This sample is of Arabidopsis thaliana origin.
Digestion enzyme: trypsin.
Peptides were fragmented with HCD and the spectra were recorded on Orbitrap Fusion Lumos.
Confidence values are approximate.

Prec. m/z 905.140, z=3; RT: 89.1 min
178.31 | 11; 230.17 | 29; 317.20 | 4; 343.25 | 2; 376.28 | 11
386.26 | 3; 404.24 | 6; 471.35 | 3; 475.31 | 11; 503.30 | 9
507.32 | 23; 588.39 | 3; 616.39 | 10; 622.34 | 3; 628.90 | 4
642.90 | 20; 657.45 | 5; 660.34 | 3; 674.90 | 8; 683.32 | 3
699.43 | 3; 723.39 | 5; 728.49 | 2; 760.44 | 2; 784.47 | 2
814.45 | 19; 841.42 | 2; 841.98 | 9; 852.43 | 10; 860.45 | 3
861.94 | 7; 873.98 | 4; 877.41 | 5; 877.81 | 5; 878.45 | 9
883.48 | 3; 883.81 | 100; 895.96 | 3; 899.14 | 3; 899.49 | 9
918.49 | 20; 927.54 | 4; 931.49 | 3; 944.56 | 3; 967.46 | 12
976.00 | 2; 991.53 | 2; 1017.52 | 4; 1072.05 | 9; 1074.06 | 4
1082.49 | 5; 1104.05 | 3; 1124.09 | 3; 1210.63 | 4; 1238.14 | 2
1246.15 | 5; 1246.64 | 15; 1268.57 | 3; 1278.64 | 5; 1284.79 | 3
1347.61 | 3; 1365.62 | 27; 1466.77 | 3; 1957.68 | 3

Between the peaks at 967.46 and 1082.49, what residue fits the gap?
They sit 115.03 apart, and that matches aspartate (D) (residue mass 115.03).

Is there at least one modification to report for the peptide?
Affirmative: a TMT 6/10/11-plex tag on the N-terminus, oxidation on M5, a TMT 6/10/11-plex tag on K8 and a TMT 6/10/11-plex tag on K17.

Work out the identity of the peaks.
ion	m/z
y1	376.28
y2	507.32
y3	622.34
y4	723.39
y5	852.43
y6	967.46
y7	1082.49
y8	1268.57
y9	1365.62
y9²⁺	683.32
y10²⁺	861.94
y11²⁺	918.49
y12²⁺	976.00
b1	317.20
b2	404.24
b3	503.30
b4	616.39
b6	878.45
b7	991.53
b8²⁺	674.90
b11²⁺	873.98
b12²⁺	931.49
b15²⁺	1104.05
y9-H2O	1347.61
b5-CH4SO	699.43
b6-CH4SO	814.45
b7-CH4SO	927.54
b8-CH4SO	1284.79
a3	475.31
a4	588.39
parent-CH4SO³⁺	883.81
parent-H2O³⁺	899.14
cleaved tag	230.17

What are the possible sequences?
(tmt)-SSVLM(ox)DIK(tmt)PWDDETDMK(tmt) (99%)